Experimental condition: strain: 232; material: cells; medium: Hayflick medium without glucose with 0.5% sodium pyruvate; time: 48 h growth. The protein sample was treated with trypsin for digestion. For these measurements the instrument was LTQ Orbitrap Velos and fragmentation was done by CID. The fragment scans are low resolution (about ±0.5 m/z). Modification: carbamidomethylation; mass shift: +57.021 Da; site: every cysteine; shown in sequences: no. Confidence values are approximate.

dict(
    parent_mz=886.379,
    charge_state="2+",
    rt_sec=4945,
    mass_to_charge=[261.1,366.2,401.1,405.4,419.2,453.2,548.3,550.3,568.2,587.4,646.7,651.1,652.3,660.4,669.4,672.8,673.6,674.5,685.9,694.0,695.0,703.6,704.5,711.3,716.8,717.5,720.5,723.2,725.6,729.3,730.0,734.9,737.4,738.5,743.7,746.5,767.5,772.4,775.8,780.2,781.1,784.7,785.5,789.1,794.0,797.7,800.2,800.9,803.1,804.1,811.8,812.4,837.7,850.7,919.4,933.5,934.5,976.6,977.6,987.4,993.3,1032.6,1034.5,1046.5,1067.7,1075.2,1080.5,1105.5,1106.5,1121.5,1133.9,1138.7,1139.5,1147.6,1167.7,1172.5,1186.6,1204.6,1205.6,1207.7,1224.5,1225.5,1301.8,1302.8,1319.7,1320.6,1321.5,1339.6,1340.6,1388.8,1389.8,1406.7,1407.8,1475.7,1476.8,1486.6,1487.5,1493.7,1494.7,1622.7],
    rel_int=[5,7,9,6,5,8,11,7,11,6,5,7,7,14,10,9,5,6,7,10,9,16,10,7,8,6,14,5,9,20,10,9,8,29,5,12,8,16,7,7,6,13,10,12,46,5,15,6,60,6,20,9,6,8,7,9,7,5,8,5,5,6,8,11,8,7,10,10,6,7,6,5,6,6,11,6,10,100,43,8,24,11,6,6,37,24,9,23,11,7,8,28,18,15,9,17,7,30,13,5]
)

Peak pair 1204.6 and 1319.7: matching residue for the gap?
The match is aspartate (D): gap 115.1, residue mass 115.0.

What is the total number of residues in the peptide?
Peptide length = 16 residues.

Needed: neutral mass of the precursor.
1770.743 Da = 2 × (m/z − 1.00728).

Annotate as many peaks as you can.
366.2  y3
453.2  y4
568.2  y5
933.5  y8
1080.5  y9
1224.5  y11
1339.6  y12
1486.6  y13
548.3  b5
976.6  b9
1105.5  b10
1204.6  b11
1319.7  b12
660.4  b12^2
1406.7  b13
1493.7  b14
1622.7  b15
261.1  y2-H2O
550.3  y5-H2O
734.9  y13-H2O^2
587.4  b6-H2O
674.5  b7-H2O
1186.6  b11-H2O
1301.8  b12-H2O
1388.8  b13-H2O
1475.7  b14-H2O
803.1  b15-H2O^2
405.4  a4
1106.5  b10 M+1
1205.6  b11 M+1
1225.5  y11 M+1
1320.6  b12 M+1
1340.6  y12 M+1
1407.8  b13 M+1
1476.8  b14-H2O M+1
1487.5  y13 M+1
1494.7  b14 M+1

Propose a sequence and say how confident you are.
ATLFDGSFHEVDSSEM, probability 99%

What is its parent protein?
Elongation factor G (fusA, Q601W8, Mesomycoplasma hyopneumoniae), residues 561 to 576.

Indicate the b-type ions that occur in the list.
b5, b9, b10, b11, b12, b13, b14 and b15.

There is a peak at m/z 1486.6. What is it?
Peak m/z 1486.6 -> y13: the last 13 residues (FDGSFHEVDSSEM), charge 1+.